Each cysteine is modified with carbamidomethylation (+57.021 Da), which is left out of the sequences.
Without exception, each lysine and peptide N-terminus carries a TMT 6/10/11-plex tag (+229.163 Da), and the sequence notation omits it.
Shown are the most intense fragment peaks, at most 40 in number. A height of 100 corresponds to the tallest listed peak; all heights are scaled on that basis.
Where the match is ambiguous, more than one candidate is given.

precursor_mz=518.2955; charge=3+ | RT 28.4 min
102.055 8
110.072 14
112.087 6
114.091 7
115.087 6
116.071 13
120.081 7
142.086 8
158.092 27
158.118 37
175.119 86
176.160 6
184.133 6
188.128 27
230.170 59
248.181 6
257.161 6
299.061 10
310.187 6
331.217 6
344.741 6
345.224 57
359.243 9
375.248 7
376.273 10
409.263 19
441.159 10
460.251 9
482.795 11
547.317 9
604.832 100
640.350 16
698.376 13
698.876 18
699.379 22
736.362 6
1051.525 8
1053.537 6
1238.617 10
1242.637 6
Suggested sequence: TKEFEDAVR (very strong)
Elemental formula: C63[13C]8H115N15[15N]2O21; Intensity explained: 62%; Neutral mass: 1551.865 Da
Peak labels: 175.119 y1, 345.224 y3, 460.251 y4, 736.362 y6, 331.217 b1, 344.741 b2 2+, 409.263 b3 2+, 482.795 b4 2+, 547.317 b5 2+, 604.832 b6 2+, 640.350 b7 2+, 158.092 y1-NH3, 257.161 y2-NH3, 102.055 Imm-E, 112.087 Imm-R-NH3, 120.081 Imm-F, 230.170 cleaved tag

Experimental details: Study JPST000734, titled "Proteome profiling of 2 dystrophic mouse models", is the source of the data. Source species: Mus musculus. The sample: strain: C57BL/6 background; material: tibialis anterior muscle; health: mixed: healthy and Duchenne muscular dystrophy models; multiplexed genotypes: wild type, mdx, mdx52 (3 mice each); fraction: IEF fraction 64. Protease for the digest: trypsin. Spectra from Q Exactive, fragmentation method HCD.